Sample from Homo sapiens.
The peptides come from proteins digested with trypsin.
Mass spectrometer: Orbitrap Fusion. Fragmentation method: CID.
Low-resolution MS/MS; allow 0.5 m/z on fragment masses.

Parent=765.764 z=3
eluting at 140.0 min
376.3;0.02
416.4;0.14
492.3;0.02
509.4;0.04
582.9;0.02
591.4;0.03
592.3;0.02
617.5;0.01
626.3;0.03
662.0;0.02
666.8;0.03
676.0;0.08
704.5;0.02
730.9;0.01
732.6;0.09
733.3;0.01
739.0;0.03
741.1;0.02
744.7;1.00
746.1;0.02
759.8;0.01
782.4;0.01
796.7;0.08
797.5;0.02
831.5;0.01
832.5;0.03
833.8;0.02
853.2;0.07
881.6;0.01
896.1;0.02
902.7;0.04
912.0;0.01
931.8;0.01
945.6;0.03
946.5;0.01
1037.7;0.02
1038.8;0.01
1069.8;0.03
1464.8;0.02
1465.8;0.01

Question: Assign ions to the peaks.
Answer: y4 492.3 | y5 +V 591.4 | y7 +QL 832.5 | y8 +L 945.6 | y13 1464.8 | b3 +(tmt)-EK(tmt)D 831.5 | b3²⁺ 416.4 | b5²⁺ +GE 509.4 | b6²⁺ +F 582.9 | b7²⁺ +S 626.3 | b8²⁺ +V 676.0 | b9²⁺ +L 732.6 | b10²⁺ +Q 796.7 | b11²⁺ +L 853.2 | b12²⁺ +V 902.7 | b8-H2O²⁺ 666.8 | y8 iso1 946.5 | y13 iso1 1465.8

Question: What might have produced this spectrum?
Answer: (tmt)-EK(tmt)DGEFSVLQLVGM(ox)LR
Confidence: very strong, 99%

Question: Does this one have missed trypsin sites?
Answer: 1 (after K2).

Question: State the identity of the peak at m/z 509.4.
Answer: Ion b5²⁺ is the peak at m/z 509.4: the first 5 residues (EKDGE), charge 2+.

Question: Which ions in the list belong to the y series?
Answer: y4, y5, y7, y8 and y13.

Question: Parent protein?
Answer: Ephrin type-A receptor 2 (EPHA2, P29317), residues 706 to 721.